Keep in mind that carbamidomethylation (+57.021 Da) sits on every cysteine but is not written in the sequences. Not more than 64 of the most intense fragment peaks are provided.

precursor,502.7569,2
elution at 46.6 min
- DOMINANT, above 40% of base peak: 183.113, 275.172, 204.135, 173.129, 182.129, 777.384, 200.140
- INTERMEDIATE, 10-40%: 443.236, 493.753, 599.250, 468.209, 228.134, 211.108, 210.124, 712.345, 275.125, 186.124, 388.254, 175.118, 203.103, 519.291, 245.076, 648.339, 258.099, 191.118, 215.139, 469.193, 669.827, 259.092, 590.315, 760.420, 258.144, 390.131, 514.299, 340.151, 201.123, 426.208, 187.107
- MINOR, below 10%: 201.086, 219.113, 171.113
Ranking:
- QVEEMLAGK (high, 99%)
Modified residues: none; Molecular formula: C42H73N11O15S; Theoretical neutral mass: 1003.5008 Da; Explained intensity: 54%; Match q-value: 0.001; From protein: Synthase of ATP synthase (THAPSDRAFT_29359, B8C8L2); Measured neutral mass: 1003.499 Da
Peaks accounted for:
y3	275.17
y2	204.14
y7	777.38
a2	200.14
prec-18(2+)	493.75
b5-18	599.25
b4-18	468.21
b2	228.13
b2-17	211.11
b2-18	210.12
b6-18	712.35
y2-18	186.12
y4	388.25
y5	519.29
y6	648.34
b4-17	469.19
int. EE	259.09
y3-17	258.14
int. EEM	390.13
b3-17	340.15
y2-17	187.11

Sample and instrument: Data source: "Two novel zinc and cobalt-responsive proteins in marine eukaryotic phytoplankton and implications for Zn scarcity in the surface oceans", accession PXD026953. Conditions of this sample: organism: Thalassiosira pseudonana; strain: CCMP1335; material: whole cells; treatment: cobalt added (no zinc); time: log phase; medium: EDTA-buffered trace metal seawater medium. The protease here was trypsin. The experiment used Q Exactive as its mass spectrometer.